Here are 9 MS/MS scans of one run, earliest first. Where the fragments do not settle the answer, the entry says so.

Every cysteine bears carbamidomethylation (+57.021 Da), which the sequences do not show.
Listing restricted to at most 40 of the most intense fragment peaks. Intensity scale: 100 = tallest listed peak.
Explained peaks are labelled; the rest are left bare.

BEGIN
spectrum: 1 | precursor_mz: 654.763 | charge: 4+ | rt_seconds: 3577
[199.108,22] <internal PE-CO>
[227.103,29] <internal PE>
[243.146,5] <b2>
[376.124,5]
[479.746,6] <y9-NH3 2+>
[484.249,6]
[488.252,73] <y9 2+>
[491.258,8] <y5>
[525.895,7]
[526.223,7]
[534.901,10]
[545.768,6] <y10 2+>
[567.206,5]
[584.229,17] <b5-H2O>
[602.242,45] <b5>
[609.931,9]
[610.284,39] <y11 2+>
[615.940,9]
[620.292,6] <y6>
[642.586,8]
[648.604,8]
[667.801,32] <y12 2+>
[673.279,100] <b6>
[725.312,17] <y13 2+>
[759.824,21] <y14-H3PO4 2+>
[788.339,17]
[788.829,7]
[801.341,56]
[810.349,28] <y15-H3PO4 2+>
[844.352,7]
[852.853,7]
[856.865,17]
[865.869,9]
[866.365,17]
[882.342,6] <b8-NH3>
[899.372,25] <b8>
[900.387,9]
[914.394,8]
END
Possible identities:
- KNEDDAPETS[+79.9663]DDEDQRAETAGSR [highly likely]
Mods: phosphorylation on S10 | Cleavages seen: 11 of 22 | Source protein: Brix domain-containing protein (CELE_Y69A2AR.1, H2L0R7) | Species: Caenorhabditis elegans

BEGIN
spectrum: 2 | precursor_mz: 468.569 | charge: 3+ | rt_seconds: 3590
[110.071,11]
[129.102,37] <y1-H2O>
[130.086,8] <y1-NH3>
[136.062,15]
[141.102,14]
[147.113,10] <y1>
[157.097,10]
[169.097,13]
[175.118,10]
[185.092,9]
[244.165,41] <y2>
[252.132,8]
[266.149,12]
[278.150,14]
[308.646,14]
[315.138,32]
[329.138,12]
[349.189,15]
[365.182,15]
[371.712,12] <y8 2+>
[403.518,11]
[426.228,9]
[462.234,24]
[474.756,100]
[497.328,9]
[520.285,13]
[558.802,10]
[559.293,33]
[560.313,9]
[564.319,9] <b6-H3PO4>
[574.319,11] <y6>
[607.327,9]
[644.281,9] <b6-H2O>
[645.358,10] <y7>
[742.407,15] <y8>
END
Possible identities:
- KAS[+79.9663]PPTPAGTTAPK [highly likely]
- KASPPT[+79.9663]PAGTTAPK [less likely]
The fragments leave the site open.
Mods: phosphorylation on S3 | Cleavages seen: 5 of 13 | Source protein: AT hook Transcription Factor family (attf-6, Q9XW25) | Species: Caenorhabditis elegans

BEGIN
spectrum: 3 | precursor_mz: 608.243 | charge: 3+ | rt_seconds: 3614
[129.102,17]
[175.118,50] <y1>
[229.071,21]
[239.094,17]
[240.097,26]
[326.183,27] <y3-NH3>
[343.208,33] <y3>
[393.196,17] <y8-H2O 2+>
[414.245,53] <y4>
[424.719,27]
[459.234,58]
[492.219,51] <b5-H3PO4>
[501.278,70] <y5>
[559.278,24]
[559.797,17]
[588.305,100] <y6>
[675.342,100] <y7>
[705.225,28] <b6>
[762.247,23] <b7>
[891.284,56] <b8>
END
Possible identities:
- [+42.0106]-SGHS[+79.9663]VDGEEQSSSAPAR [about even]
- [+42.0106]-S[+79.9663]GHSVDGEEQSSSAPAR [about even]
The fragments leave the site open.
Source protein: E3 ubiquitin-protein ligase UBR5 (ubr-5, G5EDT9) | Species: Caenorhabditis elegans

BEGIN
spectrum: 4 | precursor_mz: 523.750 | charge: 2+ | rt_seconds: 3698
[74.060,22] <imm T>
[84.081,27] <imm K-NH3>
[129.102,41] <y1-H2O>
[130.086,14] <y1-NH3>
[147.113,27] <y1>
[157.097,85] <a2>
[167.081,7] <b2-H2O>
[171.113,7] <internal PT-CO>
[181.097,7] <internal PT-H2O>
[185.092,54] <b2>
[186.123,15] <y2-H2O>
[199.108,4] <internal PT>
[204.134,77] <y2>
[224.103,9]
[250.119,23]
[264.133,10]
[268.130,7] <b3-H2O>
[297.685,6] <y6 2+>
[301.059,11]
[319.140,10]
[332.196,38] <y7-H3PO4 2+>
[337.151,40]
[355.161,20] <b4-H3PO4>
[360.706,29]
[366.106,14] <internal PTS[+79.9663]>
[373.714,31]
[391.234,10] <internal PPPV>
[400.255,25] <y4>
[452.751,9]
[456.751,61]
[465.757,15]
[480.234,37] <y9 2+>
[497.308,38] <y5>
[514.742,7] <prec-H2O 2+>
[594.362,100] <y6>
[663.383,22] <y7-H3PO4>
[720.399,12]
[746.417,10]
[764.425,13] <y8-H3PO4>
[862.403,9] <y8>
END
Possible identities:
- SPTS[+79.9663]PPPVGK [almost certain]
Mods: phosphorylation on S4 | Cleavages seen: 7 of 9 | Source protein: DH domain-containing protein (unc-73, H2KYM2) | Species: Caenorhabditis elegans

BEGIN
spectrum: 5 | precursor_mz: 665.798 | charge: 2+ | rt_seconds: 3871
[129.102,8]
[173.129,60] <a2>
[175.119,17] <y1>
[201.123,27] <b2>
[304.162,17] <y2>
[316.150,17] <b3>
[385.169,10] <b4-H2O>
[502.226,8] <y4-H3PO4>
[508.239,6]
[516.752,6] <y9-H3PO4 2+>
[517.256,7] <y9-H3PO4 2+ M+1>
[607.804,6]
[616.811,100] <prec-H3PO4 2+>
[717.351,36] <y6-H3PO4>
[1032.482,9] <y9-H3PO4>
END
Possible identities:
- SLDSISKS[+79.9663]EER [highly likely]
- SLDSIS[+79.9663]KSEER [less likely]
The fragments leave the site open.
Mods: phosphorylation on S8 | Cleavages seen: 4 of 10

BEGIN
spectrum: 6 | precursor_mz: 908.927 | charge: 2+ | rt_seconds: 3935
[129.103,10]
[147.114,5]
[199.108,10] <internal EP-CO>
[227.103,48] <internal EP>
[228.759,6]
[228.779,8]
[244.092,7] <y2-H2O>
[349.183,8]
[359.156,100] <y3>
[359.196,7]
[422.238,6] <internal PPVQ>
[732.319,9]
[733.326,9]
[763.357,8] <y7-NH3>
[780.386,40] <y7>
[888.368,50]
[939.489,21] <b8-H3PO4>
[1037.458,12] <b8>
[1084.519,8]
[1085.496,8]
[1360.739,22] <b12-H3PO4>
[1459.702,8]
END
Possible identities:
- KNS[+79.9663]IKEQEPPVQPEN [about even]

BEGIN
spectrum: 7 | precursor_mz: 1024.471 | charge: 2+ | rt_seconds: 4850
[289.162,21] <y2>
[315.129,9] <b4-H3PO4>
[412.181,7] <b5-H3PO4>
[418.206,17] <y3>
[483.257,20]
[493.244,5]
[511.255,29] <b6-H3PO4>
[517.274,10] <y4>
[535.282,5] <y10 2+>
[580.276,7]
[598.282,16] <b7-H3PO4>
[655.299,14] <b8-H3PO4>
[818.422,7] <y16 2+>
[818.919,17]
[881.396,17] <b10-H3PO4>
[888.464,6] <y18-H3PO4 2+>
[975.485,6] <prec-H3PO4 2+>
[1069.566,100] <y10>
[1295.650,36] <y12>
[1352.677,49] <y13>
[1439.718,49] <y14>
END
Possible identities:
- SSAS[+79.9663]PVSGPEPPTSAVVENR [more likely than not]
- S[+79.9663]SASPVSGPEPPTSAVVENR [less likely]
- SS[+79.9663]ASPVSGPEPPTSAVVENR [less likely]
The fragments leave the site open.
Source protein: Bromo domain-containing protein (bet-2, Q20947) | Species: Caenorhabditis elegans

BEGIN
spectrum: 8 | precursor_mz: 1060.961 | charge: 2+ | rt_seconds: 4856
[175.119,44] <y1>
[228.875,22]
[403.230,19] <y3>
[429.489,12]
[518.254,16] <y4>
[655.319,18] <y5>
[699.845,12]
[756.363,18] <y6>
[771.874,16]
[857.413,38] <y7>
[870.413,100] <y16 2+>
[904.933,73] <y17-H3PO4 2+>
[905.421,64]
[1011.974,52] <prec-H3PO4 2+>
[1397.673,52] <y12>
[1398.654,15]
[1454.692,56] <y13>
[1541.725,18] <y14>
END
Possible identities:
- VDS[+79.9663]PTSGPSDQLTTHDLDR [almost certain]
Mods: phosphorylation on S3 | Cleavages seen: 10 of 18 | Source protein: Serine/threonine-protein phosphatase 4 catalytic subunit 1 (pph-4.1, Q9XW79) | Species: Caenorhabditis elegans

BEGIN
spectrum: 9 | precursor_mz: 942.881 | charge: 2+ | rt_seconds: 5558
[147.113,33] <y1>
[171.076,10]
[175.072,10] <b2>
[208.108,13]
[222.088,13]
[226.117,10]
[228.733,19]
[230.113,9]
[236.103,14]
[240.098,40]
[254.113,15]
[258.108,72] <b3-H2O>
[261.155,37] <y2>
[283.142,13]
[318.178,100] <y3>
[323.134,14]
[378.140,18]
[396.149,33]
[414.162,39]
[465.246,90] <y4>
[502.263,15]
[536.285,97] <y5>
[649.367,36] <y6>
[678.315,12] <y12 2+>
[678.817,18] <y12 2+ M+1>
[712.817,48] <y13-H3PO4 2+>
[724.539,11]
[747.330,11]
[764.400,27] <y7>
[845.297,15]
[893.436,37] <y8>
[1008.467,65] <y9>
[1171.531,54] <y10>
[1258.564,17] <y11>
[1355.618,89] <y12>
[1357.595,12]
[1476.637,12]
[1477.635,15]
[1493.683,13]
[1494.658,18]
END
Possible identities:
- SSTSS[+79.9663]PSYDEDIAFGNK [highly likely]
- SST[+79.9663]SSPSYDEDIAFGNK [less likely]
The fragments leave the site open.
Mods: phosphorylation on S5 | Cleavages seen: 13 of 16 | Source protein: Oxidation resistance protein 1 (lmd-3, H2L003) | Species: Caenorhabditis elegans

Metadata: The sample material stems from Caenorhabditis elegans. Young adult worms sonicated in PTS buffer; biotinylated proteins enriched on streptavidin agarose; reduced, alkylated, trypsin digested, detergent removed, C18 desalted. The sample: material: whole animals, neuronal proteins labelled by TurboID; genotype: pkc-1(nj3) loss of function; pan-neuronal TurboID; time: young adult; extract: streptavidin-enriched proteins, phosphopeptides. The proteins were cleaved with trypsin. MS instrument: Q Exactive HF | fragmentation: HCD.